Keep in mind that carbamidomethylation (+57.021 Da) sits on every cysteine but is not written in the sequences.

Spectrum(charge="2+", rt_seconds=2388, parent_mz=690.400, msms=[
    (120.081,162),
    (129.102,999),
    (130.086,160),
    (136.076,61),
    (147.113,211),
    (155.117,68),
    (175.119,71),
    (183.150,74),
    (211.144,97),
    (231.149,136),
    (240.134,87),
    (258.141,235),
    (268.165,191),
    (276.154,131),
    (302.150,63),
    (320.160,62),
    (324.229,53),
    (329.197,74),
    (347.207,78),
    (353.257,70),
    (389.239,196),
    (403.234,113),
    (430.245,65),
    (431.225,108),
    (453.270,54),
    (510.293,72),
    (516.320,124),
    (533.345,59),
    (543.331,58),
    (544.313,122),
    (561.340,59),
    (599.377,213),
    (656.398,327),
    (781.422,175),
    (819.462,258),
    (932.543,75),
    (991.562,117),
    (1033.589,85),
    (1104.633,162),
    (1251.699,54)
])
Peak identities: 147.113 = y1, 276.154 = y2, 389.239 = y3, 599.377 = y5, 656.398 = y6, 819.462 = y7, 932.543 = y8, 1033.589 = y9, 1251.699 = y11, 347.207 = b3, 561.340 = b5, 781.422 = b7, 991.562 = b9, 129.102 = y1-H2O, 130.086 = y1-NH3, 329.197 = b3-H2O, 430.245 = b4-H2O, 431.225 = b4-NH3, 543.331 = b5-H2O, 544.313 = b5-NH3, 533.345 = a5, 183.150 = internal PL-CO, 211.144 = internal PL, 268.165 = internal GPL, 302.150 = internal FAT-H2O, 320.160 = internal FAT, 324.229 = internal PLL, 453.270 = internal PLLE, 120.081 = immonium F, 136.076 = immonium Y
Call: KFATIYGPLLEK [0.99]
Monoisotopic mass: 1378.7860 Da; Intensity explained: 80%; Measured neutral mass: 1378.785 Da

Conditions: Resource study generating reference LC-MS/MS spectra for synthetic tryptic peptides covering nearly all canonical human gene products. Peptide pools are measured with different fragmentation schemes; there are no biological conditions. Fragmentation type: HCD. These are synthetic peptides, not a digest.